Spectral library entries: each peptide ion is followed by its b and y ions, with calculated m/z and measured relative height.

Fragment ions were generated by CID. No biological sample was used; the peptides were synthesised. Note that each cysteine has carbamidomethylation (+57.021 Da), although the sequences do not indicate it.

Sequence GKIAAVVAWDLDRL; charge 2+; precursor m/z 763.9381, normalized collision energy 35
288.203  8 "y2"; 299.208  8 "b3"
355.732  8 "b8++"; 370.245  8 "b4"
403.230  4 "y3"; 441.282  12 "b5"
516.314  21 "y4"; 540.350  42 "b6"
543.801  4 "y9++"; 579.319  4 "y10++"
631.341  29 "y5"; 639.419  50 "b7"
698.391  88 "b13++"; 710.456  54 "b8"
817.420  75 "y6"; 888.457  88 "y7"
896.535  21 "b9"; 987.526  100 "y8"
1011.562  12 "b10"; 1086.594  46 "y9"
1124.646  8 "b11"; 1157.631  33 "y10"
1228.668  29 "y11"; 1239.673  8 "b12"
1341.753  17 "y12"

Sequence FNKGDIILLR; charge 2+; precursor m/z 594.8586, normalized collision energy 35
175.119  2 "y1"; 262.119  9 "b2"
288.203  5 "y2"; 390.214  4 "b3"
401.287  12 "y3"; 447.235  3 "b4"
464.303  68 "y8++"; 514.371  17 "y4"
521.324  20 "y9++"; 562.262  9 "b5"
627.455  22 "y5"; 675.346  5 "b6"
742.482  14 "y6"; 788.430  5 "b7"
799.504  100 "y7"; 901.514  3 "b8"
927.599  21 "y8"; 1014.598  4 "b9"

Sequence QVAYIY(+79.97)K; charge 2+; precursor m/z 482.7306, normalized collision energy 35
228.134  8 "b2"; 299.171  3 "b3"
369.167  17 "y5++"; 390.142  44 "y2"
462.235  1 "b4"; 503.227  100 "y3"
575.319  1 "b5"; 666.290  28 "y4"
737.327  37 "y5"

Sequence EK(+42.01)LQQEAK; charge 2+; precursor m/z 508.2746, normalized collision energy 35
147.113  4 "y1"; 218.150  21 "y2"
300.155  9 "b2"; 347.193  29 "y3"
358.701  1 "y6++"; 413.239  7 "b3"
443.753  3 "y7++"; 475.251  90 "y4"
541.298  2 "b4"; 603.310  100 "y5"
669.357  2 "b5"; 716.394  86 "y6"
798.399  6 "b6"; 869.436  4 "b7"

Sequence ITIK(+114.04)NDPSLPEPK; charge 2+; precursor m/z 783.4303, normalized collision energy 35
244.166  21 "y2"; 373.208  1 "y3"
470.261  75 "y4"; 570.361  22 "b4"
583.345  8 "y5"; 619.822  29 "y10++"
661.851  2 "b11++"; 670.377  5 "y6"
676.364  47 "y11++"; 684.404  11 "b5"
710.378  4 "b12++"; 726.888  53 "y12++"
767.430  100 "y7"; 799.431  40 "b6"
882.457  25 "y8"; 983.516  5 "b8"
996.500  49 "y9"; 1096.600  56 "b9"
1193.652  2 "b10"; 1238.638  13 "y10"
1322.695  25 "b11"; 1351.722  2 "y11"

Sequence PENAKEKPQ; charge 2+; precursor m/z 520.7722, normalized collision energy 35
147.076  1 "y1"; 227.103  16 "b2"
244.129  40 "y2"; 315.184  4 "y5++"
341.146  15 "b3"; 350.703  2 "y6++"
372.224  18 "y3"; 399.211  12 "b7++"
407.725  56 "y7++"; 412.183  15 "b4"
447.738  15 "b8++"; 472.246  32 "y8++"
501.267  100 "y4"; 540.278  10 "b5"
629.362  20 "y5"; 669.320  8 "b6"
700.399  14 "y6"; 797.415  28 "b7"
814.442  25 "y7"; 894.468  2 "b8"
943.484  3 "y8"

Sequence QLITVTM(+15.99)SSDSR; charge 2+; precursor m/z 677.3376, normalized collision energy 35
242.150  8 "b2"; 262.151  10 "y2"
355.234  18 "b3"; 377.178  8 "y3"
456.282  3 "b4"; 464.210  8 "y4"
500.224  15 "y9++"; 551.242  23 "y5"
555.350  8 "b5"; 556.766  21 "y10++"
613.308  5 "y11++"; 656.398  3 "b6"
698.277  18 "y6"; 799.325  100 "y7"
803.433  3 "b7"; 898.393  23 "y8"
999.441  56 "y9"; 1092.524  8 "b10"
1112.525  28 "y10"

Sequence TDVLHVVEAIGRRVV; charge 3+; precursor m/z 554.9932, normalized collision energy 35
217.155  9 "y2"; 316.150  17 "b3"
350.235  3 "y6++"; 385.753  24 "y7++"
429.234  9 "b4"; 450.275  26 "y8++"
499.809  26 "y9++"; 539.301  2 "b10++"
549.343  14 "y10++"; 566.293  5 "b5"
617.873  100 "y11++"; 665.362  6 "b6"
674.415  68 "y12++"; 723.949  38 "y13++"
764.430  1 "b7"; 770.500  1 "y7"
773.447  1 "b14++"; 781.462  15 "y14++"
893.473  4 "b8"

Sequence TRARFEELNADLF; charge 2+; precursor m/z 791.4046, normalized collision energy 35
381.206  1 "b6++"; 445.728  2 "b7++"
559.291  5 "b9++"; 594.810  2 "b10++"
632.363  1 "b5"; 652.323  100 "b11++"
708.865  6 "b12++"; 761.405  3 "b6"

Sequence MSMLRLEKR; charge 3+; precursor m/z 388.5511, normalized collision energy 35
175.119  5 "y1"; 219.080  7 "b2"
303.214  1 "y2"; 310.156  2 "b5++"
350.120  2 "b3"; 351.224  2 "y5++"
366.698  10 "b6++"; 407.767  8 "y6++"
473.287  39 "y7++"; 495.267  13 "b8++"
516.803  100 "y8++"; 619.305  4 "b5"

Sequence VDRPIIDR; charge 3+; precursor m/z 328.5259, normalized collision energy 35
175.119  2 "y1"; 202.119  1 "y3++"
215.103  2 "b2"; 290.146  6 "y2"
291.174  6 "b5++"; 347.716  1 "b6++"
371.204  4 "b3"; 385.238  15 "y6++"
403.230  10 "y3"; 442.751  100 "y7++"
581.341  3 "b5"

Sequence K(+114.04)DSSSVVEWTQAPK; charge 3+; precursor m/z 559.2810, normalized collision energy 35
179.590  1 "b2++"; 244.166  45 "y2"
266.622  1 "b4++"; 272.658  1 "y5++"
310.138  3 "b5++"; 315.203  43 "y3"
358.172  11 "b2"; 359.672  9 "b6++"
365.698  33 "y6++"; 409.206  57 "b7++"
430.219  23 "y7++"; 443.261  43 "y4"
445.204  5 "b3"; 473.727  73 "b8++"
479.753  56 "y8++"; 529.287  9 "y9++"
532.236  11 "b4"; 544.309  70 "y5"
566.767  9 "b9++"; 572.803  4 "y10++"
616.320  7 "y11++"; 617.291  43 "b10++"
619.268  9 "b5"; 659.836  9 "y12++"
681.320  31 "b11++"; 716.839  90 "b12++"
717.349  37 "y13++"; 718.337  100 "b6"
730.388  92 "y6"; 765.365  11 "b13++"
817.405  38 "b7"; 859.431  45 "y7"
946.448  27 "b8"; 958.499  8 "y8"

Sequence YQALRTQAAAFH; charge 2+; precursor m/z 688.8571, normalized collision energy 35
292.129  5 "b2"; 303.145  17 "y2"
363.166  3 "b3"; 374.182  8 "y3"
445.219  8 "y4"; 466.751  3 "b8++"
476.250  1 "b4"; 502.270  6 "b9++"
507.778  2 "y9++"; 516.257  6 "y5"
537.788  7 "b10++"; 543.296  7 "y10++"
607.325  5 "y11++"; 611.322  4 "b11++"
632.352  7 "b5"; 644.315  3 "y6"
733.399  3 "b6"; 745.363  4 "y7"
861.458  8 "b7"; 901.464  5 "y8"
932.495  11 "b8"; 1003.532  22 "b9"
1014.548  3 "y9"; 1074.569  51 "b10"
1085.585  10 "y10"; 1221.637  100 "b11"